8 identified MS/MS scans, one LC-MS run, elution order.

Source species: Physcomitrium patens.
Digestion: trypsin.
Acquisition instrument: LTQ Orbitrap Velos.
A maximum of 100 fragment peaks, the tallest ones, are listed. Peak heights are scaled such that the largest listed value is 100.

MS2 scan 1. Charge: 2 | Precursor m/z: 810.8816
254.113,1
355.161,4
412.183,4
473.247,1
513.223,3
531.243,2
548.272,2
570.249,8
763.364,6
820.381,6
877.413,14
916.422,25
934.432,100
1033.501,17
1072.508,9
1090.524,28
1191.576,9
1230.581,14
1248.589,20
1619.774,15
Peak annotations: 548.272 [y6] | 763.364 [y9 +GGT] | 820.381 [y10 +G] | 877.413 [y11 +G] | 934.432 [y12 +G] | 1033.501 [y13 +V] | 1090.524 [y14 +G] | 1191.576 [y15 +T] | 1248.589 [y16 +G] | 531.243 [b6] | 473.247 [y5-H2O] | 916.422 [y12-H2O] | 1072.508 [y14-H2O] | 1230.581 [y16-H2O] | 254.113 [b3-H2O] | 355.161 [b4-H2O] | 412.183 [b5-H2O] | 513.223 [b6-H2O] | 570.249 [b7-H2O]
Rank 1: (+42.01)-AASTGTGVGGGGGTGTGGTR
Confidence: fairly high, 90%

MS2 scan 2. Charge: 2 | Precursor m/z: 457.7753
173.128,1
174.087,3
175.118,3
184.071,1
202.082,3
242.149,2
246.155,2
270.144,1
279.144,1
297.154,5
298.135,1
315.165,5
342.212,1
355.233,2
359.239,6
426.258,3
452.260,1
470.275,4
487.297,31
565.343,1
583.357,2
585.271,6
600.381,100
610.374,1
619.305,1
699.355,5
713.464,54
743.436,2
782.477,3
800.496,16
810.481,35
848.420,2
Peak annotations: 175.118 [y1 +R] | 246.155 [y2 +A] | 359.239 [y3 +L] | 487.297 [y4 +Q] | 600.381 [y5 +I] | 713.464 [y6 +I] | 800.496 [y7 +S] | 202.082 [b2 +NS] | 315.165 [b3 +I] | 342.212 [y3-NH3] | 470.275 [y4-NH3] | 583.357 [y5-NH3] | 184.071 [b2-H2O] | 297.154 [b3-H2O] | 174.087 [a2] | 242.149 [internal IQ] | 355.233 [internal IIQ]
Rank 1: NSIIQLAR
Confidence: high, 99%

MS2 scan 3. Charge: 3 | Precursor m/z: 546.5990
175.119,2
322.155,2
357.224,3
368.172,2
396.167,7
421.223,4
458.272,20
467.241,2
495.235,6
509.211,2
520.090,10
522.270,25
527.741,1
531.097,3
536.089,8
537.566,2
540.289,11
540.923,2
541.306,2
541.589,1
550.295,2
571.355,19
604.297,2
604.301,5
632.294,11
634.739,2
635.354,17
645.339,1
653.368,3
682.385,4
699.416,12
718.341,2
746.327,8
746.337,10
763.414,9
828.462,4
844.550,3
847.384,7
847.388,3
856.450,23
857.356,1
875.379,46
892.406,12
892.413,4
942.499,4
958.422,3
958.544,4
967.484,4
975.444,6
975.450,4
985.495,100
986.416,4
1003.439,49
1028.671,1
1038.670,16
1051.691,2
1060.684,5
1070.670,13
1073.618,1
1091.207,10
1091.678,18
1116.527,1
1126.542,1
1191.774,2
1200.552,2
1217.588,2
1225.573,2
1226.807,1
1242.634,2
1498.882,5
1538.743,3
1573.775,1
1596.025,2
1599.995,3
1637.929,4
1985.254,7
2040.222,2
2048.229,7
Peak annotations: 175.119 [y1 +R] | 322.155 [y2 +M(+15.99)] | 421.223 [y3 +V] | 522.270 [y4 +T] | 635.354 [y5 +I] | 763.414 [y6 +Q] | 1242.634 [y10] | 396.167 [b3 +(-17.03)-QFH] | 495.235 [b4 +V] | 632.294 [b5 +H] | 746.337 [b6 +N] | 875.379 [b7 +E] | 1003.439 [b8 +Q] | 1116.527 [b9 +I] | 357.224 [y3-CH4SO] | 458.272 [y4-CH4SO] | 571.355 [y5-CH4SO] | 699.416 [y6-CH4SO] | 828.462 [y7-CH4SO] | 942.499 [y8-CH4SO] | 986.416 [b8-NH3] | 1200.552 [b10-NH3] | 368.172 [a3] | 467.241 [a4] | 604.301 [a5] | 718.341 [a6] | 847.384 [a7] | 975.444 [a8] | 540.923 [p-NH3+++] | 509.211 [internal HNEQ]
Rank 1: (-17.03)-QFHVHNEQITVM(+15.99)R
Confidence: high, 99%

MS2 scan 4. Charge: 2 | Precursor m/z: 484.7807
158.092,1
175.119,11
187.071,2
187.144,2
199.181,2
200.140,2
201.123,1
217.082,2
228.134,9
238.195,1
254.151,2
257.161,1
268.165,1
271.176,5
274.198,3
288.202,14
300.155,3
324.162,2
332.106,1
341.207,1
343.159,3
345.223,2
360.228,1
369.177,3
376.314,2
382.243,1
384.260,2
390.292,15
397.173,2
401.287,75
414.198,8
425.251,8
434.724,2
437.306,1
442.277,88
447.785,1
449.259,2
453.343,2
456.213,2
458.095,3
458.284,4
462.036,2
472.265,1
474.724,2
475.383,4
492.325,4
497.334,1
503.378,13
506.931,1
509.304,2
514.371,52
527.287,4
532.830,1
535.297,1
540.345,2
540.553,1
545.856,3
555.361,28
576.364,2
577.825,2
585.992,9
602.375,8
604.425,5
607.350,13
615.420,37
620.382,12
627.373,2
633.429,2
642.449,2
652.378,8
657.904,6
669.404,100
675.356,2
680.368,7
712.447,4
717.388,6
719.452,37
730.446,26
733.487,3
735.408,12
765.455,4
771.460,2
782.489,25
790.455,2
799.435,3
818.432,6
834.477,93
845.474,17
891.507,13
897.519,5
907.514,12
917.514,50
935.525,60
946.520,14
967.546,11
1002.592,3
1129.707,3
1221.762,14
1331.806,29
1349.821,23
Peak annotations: 175.119 [y1 +R] | 345.223 [y3 +AV] | 442.277 [y4 +P] | 555.361 [y5 +I] | 669.404 [y6 +N] | 782.489 [y7 +I] | 897.519 [y8 +D] | 449.259 [y8++] | 187.071 [b2 +AD] | 300.155 [b3 +I] | 414.198 [b4 +N] | 527.287 [b5 +I] | 158.092 [y1-NH3] | 257.161 [y2-NH3] | 425.251 [y4-NH3] | 652.378 [y6-NH3] | 765.455 [y7-NH3] | 397.173 [b4-NH3] | 268.165 [internal PAV] | 343.159 [internal DIN]
Rank 1: ADINIPAVR
Confidence: high, 99%

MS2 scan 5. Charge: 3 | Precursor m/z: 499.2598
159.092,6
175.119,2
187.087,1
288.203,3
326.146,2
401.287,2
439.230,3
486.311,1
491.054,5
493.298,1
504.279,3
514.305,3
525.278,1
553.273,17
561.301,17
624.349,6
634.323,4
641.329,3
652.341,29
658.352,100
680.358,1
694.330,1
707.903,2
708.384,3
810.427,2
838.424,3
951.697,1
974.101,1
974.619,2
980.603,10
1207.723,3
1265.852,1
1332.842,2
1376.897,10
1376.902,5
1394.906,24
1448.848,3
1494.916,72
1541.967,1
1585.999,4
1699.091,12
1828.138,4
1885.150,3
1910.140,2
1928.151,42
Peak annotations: 175.119 [y1 +R] | 288.203 [y2 +L] | 504.279 [y4 +SE] | 561.301 [y5 +G] | 658.352 [y6 +P] | 326.146 [b3 +TSH] | 439.230 [b4 +L] | 553.273 [b5 +N] | 652.341 [b6 +V] | 838.424 [b7 +W] | 641.329 [y6-NH3] | 525.278 [a5] | 624.349 [a6] | 810.427 [a7] | 159.092 [W immonium]
Rank 1: TSHLNVWPGSELR
Confidence: high, 99%

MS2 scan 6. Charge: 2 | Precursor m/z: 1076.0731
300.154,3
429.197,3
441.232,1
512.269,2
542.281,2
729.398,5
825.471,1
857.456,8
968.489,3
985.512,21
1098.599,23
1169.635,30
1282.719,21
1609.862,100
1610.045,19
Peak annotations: 729.398 [y7] | 857.456 [y8 +Q] | 985.512 [y9 +Q] | 1098.599 [y10 +I] | 1169.635 [y11 +A] | 1282.719 [y12 +L] | 1609.862 [y15 +PTE] | 300.154 [b3 +IGE] | 542.281 [b5 +LE] | 968.489 [y9-NH3] | 429.197 [internal GELE] | 441.232 [internal LEPT] | 512.269 [internal PTELA]
Rank 1: IGELEPTELAIQQNAQGLAR
Confidence: fairly high, 90%

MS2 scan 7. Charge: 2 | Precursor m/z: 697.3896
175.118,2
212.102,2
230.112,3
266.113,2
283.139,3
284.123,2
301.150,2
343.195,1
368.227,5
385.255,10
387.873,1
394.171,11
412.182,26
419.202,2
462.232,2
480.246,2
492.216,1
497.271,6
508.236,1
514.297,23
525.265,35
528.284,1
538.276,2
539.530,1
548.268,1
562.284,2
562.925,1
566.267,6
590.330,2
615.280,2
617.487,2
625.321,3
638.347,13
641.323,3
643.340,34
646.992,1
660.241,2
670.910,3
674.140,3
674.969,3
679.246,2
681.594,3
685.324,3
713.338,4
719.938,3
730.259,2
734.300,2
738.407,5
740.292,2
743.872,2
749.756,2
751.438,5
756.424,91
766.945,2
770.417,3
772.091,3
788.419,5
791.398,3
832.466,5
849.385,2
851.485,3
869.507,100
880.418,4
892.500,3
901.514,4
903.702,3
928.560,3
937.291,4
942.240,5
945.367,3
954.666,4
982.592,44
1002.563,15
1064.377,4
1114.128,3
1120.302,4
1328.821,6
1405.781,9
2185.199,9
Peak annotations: 175.118 [y1 +R] | 385.255 [y3 +PI] | 514.297 [y4 +E] | 643.340 [y5 +E] | 756.424 [y6 +L] | 869.507 [y7 +L] | 982.592 [y8 +L] | 284.123 [b3 +(-17.03)-QAT] | 412.182 [b4 +Q] | 525.265 [b5 +L] | 638.347 [b6 +L] | 751.438 [b7 +L] | 368.227 [y3-NH3] | 497.271 [y4-NH3] | 738.407 [y6-H2O] | 266.113 [b3-H2O] | 394.171 [b4-H2O] | 508.236 [b5-NH3] | 212.102 [internal TQ-H2O] | 230.112 [internal TQ] | 283.139 [internal ATQ-H2O] | 301.150 [internal ATQ] | 343.195 [internal TQL]
Rank 1: (-17.03)-QATQLLLEEPIR
Confidence: high, 99%

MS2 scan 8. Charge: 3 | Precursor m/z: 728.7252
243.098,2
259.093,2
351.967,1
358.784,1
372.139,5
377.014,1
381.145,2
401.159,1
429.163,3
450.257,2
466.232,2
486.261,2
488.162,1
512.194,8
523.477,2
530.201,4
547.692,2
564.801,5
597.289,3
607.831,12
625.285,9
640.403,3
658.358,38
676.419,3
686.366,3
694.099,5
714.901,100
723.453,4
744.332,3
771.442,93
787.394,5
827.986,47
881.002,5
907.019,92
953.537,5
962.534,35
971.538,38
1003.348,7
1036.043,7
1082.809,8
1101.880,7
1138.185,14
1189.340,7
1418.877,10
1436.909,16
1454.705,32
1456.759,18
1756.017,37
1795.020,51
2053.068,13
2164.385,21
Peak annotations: 607.831 [y12++] | 658.358 [y13++ +T] | 714.901 [y14++ +L] | 771.442 [y15++ +I] | 827.986 [y16++ +L] | 1756.017 [y17 +T] | 907.019 [y18++ +G] | 971.538 [y19++ +E] | 243.098 [b2 +(+42.01)-AE] | 372.139 [b3 +E] | 429.163 [b4 +G] | 1795.020 [y18-H2O] | 962.534 [y19-H2O++] | 512.194 [b5-H2O] | 625.285 [b6-H2O] | 259.093 [internal EE]
Rank 1: (+42.01)-AEEGTLILTSSAISNGGRIPR
Confidence: fairly high, 90%